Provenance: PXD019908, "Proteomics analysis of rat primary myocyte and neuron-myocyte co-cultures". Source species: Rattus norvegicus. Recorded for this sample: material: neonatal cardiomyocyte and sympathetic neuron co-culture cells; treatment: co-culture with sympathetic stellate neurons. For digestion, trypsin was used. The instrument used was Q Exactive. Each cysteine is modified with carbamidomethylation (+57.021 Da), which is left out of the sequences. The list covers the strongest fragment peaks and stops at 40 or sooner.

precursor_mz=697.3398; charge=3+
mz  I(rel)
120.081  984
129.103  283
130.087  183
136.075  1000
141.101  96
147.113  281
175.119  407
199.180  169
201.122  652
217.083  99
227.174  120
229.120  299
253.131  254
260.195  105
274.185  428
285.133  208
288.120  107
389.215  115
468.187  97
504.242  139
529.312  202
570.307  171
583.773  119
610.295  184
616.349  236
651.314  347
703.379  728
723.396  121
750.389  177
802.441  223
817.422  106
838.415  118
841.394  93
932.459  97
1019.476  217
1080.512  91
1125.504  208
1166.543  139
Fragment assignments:
175.119  y1 +R
529.312  y5
616.349  y6 +S
703.379  y7 +S
802.441  y8 +V
1080.512  y10 +DY
285.133  b2 +HF
610.295  b5 +PVE
723.396  b6 +I
838.415  b7 +D
1125.504  b10 +TAD
201.122  internal SI
217.083  internal DT
229.120  internal VE
288.120  internal DTA
120.081  immonium F
136.075  immonium Y
Potential peptides: {"HFPVEIDTADYVSSGPSIR": "90%"}
Modified residues: none
Chemical formula: C93H140N24O31
Calculated monoisotopic mass: 2089.0116 Da
Error: -6.7 ppm
Backbone bonds with an ion: 11 of 18
Measured neutral mass: 2088.998 Da